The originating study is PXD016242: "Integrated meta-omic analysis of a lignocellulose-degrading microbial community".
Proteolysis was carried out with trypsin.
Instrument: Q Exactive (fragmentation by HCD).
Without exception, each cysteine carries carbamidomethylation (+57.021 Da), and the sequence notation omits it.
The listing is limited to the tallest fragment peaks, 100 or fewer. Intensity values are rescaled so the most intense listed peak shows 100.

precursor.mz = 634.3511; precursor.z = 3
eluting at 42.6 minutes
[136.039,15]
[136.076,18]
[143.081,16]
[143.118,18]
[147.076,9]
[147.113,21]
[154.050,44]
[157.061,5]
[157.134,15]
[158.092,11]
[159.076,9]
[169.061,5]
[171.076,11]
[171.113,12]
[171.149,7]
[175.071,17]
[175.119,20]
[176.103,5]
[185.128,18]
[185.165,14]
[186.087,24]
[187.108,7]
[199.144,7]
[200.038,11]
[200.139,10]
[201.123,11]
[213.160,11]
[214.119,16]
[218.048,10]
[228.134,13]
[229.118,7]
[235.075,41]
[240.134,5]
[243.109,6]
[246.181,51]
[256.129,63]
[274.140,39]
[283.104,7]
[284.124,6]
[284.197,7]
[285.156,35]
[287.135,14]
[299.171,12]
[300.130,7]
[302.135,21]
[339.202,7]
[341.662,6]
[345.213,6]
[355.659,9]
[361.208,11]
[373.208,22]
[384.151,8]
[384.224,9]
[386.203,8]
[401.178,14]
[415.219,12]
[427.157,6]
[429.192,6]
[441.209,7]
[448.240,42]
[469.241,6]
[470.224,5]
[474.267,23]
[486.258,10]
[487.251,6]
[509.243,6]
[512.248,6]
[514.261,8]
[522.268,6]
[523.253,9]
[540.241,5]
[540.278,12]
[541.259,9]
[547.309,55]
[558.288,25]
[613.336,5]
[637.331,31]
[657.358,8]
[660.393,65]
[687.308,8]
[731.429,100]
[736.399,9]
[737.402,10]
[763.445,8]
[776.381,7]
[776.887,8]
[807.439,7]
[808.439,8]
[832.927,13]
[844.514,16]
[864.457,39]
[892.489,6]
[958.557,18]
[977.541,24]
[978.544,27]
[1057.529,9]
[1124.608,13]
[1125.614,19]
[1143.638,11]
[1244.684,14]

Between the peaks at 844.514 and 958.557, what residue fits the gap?
The observed gap, 114.043, agrees with the residue mass of asparagine (N), 114.043.

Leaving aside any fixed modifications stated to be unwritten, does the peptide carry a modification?
No.

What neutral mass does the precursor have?
Using (m/z − 1.00728) × 3, the mass is 1900.031 Da.

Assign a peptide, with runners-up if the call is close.
SSVVNAVTGQNLAIVSDVK 0.99

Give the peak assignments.
731.429 y7+, 660.393 y6+, 256.129 b3-H2O+, 547.309 y5+, 246.181 y2+, 448.240 y4+, 274.140 b3+, 285.156 internal VNA, 558.288 b6+, 186.087 internal NA, 373.208 b4+, 147.113 y1+, 302.135 internal VSD, 958.557 y9+, 185.128 internal LA, 143.118 internal AV-CO, 175.071 b2+, 844.514 y8+, 214.119 internal VN, 157.134 internal LA-CO, 287.135 internal TGQ, 185.165 internal IV-CO, 1244.684 y12+, 401.178 internal TGQN, 228.134 internal NL, 415.219 internal IVSD, 540.278 b6-H2O+, 299.171 internal NLA, 171.113 internal AV, 1143.638 y11+, 201.123 internal VT, 213.160 internal IV, 361.208 y3+, 158.092 internal NA-CO, 200.139 internal NL-CO, 541.259 b6-NH3+, 147.076 a2+, 1057.529 b11+, 384.224 internal VVNA, 159.076 internal TG, 386.203 internal NAVT, 657.358 b7+, 300.130 internal GQN, 284.197 internal AIV, 171.149 internal VV-CO, 187.108 internal SV, 199.144 internal VV, 345.213 a4+, 469.241 b5-H2O+, 487.251 b5+, 284.124 internal VSD-H2O, 243.109 internal QN, 470.224 b5-NH3+, 157.061 b2-H2O+

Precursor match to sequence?
The expected m/z is 634.3495, making the error +2.6 ppm.

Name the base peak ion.
The signal at m/z 731.429 corresponds to y7+, namely the last 7 residues (AIVSDVK), charge 1+.

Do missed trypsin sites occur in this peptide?
There are none.

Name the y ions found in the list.
y1, y2, y3, y4, y5, y6, y7, y8, y9, y11 and y12.